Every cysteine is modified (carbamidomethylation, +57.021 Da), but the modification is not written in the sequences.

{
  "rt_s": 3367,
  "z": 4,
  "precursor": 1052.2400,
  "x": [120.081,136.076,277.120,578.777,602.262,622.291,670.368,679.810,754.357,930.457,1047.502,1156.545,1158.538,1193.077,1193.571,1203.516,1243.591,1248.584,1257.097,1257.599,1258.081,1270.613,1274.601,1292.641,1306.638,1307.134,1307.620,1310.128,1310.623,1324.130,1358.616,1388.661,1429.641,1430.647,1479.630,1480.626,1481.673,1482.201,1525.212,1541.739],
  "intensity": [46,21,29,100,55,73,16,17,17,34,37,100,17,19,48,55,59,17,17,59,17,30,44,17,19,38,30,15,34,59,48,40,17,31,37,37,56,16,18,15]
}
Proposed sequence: Q[Deamidated]SDIMMRDNLFEIVTTSRTFYVQADSPEEMHSWIK (0.40) / QSDIMMRDNLFEIVTTSRTFYVQADSPEEMHSWIK via the M+1 peak (0.05) / QSDIMMRDN[Deamidated]LFEIVTTSRTFYVQADSPEEMHSWIK (0.05) / QSDIMMRDNLFEIVTTSRTFYVQ[Deamidated]ADSPEEMHSWIK (0.05) / none of these (0.45)
Observed mass: 4204.931 Da
Interpreted peaks under the best match: 670.368 y5, 930.457 y7, 1156.545 y9, 578.777 y9(2+), 1243.591 y10, 622.291 y10(2+), 1358.616 y11, 679.810 y11(2+), 1429.641 y12, 1257.097 y21(2+), 1306.638 y22(2+), 1482.201 b25(2+), 1248.584 y21-17(2+), 277.120 int. FE, 120.081 immonium F, 136.076 immonium Y, 1307.134 y22(2+) iso1

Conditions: The sample originates from Homo sapiens. Enzyme: trypsin. These are HCD spectra.